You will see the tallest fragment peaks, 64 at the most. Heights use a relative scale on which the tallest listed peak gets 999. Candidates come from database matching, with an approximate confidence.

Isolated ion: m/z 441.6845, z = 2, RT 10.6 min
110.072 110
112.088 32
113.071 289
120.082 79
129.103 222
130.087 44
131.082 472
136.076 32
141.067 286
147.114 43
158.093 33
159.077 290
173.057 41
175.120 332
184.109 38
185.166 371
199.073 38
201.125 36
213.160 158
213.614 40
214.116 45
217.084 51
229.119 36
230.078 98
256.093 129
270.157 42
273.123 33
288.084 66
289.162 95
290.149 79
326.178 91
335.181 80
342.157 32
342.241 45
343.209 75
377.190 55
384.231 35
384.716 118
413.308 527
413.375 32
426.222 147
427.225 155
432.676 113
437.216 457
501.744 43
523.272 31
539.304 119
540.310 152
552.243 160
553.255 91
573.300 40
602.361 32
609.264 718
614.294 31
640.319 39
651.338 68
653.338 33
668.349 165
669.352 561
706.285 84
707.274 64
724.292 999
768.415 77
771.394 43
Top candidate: GTDGDFDR
Estimated confidence: very high
Chemical formula: C35H51N11O16
Calculated monoisotopic mass: 881.3515 Da
Precursor mass error: +3.3 ppm
Bond coverage: 6 of 7
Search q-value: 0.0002
What each peak is:
175.120 → y1+
290.149 → y2+
437.216 → y3+
552.243 → y4+
609.264 → y5+
724.292 → y6+
159.077 → b2+
158.093 → y1-NH3+
273.123 → y2-NH3+
706.285 → y6-H2O+
141.067 → b2-H2O+
256.093 → b3-H2O+
131.082 → a2+
432.676 → p-H2O++
173.057 → int DG
199.073 → int TD-H2O
217.084 → int TD
288.084 → int DGD
112.088 → imm R-NH3
120.082 → imm F

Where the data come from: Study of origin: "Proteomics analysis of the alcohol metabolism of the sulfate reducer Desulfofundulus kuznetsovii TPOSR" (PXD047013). The sample comes from Desulfofundulus sp. TPOSR. The proteins had been digested by trypsin. Instrument and fragmentation method: Orbitrap Exploris 480, HCD.